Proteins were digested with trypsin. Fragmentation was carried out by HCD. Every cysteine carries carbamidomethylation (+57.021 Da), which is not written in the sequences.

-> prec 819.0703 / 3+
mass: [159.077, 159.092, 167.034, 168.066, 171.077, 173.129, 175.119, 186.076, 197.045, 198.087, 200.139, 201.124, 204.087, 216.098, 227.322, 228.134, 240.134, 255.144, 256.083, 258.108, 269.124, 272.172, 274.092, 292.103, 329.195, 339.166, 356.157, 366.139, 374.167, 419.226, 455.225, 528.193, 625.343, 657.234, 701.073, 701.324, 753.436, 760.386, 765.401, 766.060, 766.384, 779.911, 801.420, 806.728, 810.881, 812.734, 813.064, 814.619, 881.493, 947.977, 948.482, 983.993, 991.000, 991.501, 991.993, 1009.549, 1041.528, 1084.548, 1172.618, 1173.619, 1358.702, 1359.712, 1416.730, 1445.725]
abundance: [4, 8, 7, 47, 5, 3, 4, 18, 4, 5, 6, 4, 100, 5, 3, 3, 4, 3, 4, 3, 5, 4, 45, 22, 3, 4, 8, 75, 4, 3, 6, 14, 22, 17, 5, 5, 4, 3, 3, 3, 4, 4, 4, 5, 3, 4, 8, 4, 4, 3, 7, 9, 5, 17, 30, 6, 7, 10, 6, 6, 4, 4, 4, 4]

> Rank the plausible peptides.
ASQSVSSSYLSWYQQKPGQAPR
Assignment confidence: 99%

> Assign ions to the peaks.
159.077 b2, 159.092 immonium W, 175.119 y1, 255.144 y2-NH3, 269.124 b3-H2O, 272.172 y2, 356.157 b4-H2O, 374.167 b4, 455.225 b5-H2O, 625.343 y6, 753.436 y7, 766.384 y20+++, 779.911 y13++, 813.064 precursor-H2O+++, 881.493 y8, 948.482 y16++, 991.993 y17++, 1009.549 y9, 1041.528 y18++, 1172.618 y10, 1173.619 y10 isotope, 1358.702 y11, 1359.712 y11 isotope, 1445.725 y12